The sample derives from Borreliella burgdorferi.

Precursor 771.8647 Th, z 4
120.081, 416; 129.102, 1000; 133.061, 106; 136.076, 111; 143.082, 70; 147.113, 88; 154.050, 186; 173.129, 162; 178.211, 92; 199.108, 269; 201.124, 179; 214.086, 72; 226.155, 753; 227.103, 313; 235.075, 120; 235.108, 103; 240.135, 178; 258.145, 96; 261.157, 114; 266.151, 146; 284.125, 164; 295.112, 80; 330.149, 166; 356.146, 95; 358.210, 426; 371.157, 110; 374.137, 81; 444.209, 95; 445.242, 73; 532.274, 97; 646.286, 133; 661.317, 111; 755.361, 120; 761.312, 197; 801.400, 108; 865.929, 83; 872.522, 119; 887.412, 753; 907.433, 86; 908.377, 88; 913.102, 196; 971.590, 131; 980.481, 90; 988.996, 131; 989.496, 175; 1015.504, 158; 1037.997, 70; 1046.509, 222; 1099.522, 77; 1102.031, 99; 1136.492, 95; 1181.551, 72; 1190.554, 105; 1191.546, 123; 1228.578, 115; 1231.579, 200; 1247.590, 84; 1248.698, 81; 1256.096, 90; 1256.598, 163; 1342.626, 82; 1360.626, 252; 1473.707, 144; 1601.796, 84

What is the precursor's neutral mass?
3083.430 Da, i.e. (m/z − 1.00728) × 4.

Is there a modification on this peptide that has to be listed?
Yes, the peptide has oxidation on M3 and deamidation on N10.

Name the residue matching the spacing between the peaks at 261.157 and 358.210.
The residue matching the gap of 97.053 is proline (P), residue mass 97.053.

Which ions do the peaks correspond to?
imm F (120.081) | y1 (133.061) | a2 (173.129) | internal PE-CO (199.108) | b2 (201.124) | internal KP (226.155) | internal PE (227.103) | internal SM(ox) (235.075) | internal SF (235.108) | internal EK-H2O (240.135) | internal EK (258.145) | y2 (261.157) | internal PEG (284.125) | b3-H2O (330.149) | internal PEE (356.146) | y3 (358.210) | internal PEGS (371.157) | internal M(ox)PE (374.137) | y8^2 (444.209) | y4 (445.242) | y5 (532.274) | internal PEGSFQ (646.286) | y6 (661.317) | y14^2 (801.400) | y15^2 (865.929) | y8 (887.412) | y24^3 (913.102) | y17-NH3^2 (980.481) | y17^2 (988.996) | y17^2 iso1 (989.496) | y9 (1015.504) | y18-NH3^2 (1037.997) | y18^2 (1046.509) | b19^2 (1099.522) | y19-NH3^2 (1102.031) | b11-CH4SO (1191.546) | y11 (1231.579) | y22-NH3^2 (1247.590) | y22^2 (1256.096) | y22^2 iso1 (1256.598) | y12-H2O (1342.626) | y12 (1360.626) | y13 (1473.707) | y14 (1601.796)

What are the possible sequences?
ISM(ox)PEGSFQN(deam)FVEKIESEKPEESSPKN
Conf.: very high
Not ruled out: none found

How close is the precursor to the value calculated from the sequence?
Using the theoretical m/z of 771.8643, one obtains an error of +0.5 ppm.

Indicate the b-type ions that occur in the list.
b2 and b19.

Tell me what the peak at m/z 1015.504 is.
mz=1015.504; ion=y9; description=the last 9 residues (KPEESSPKN), charge 1+

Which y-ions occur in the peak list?
y1, y2, y3, y4, y5, y6, y8, y9, y11, y12, y13, y14, y15, y17, y18, y22 and y24.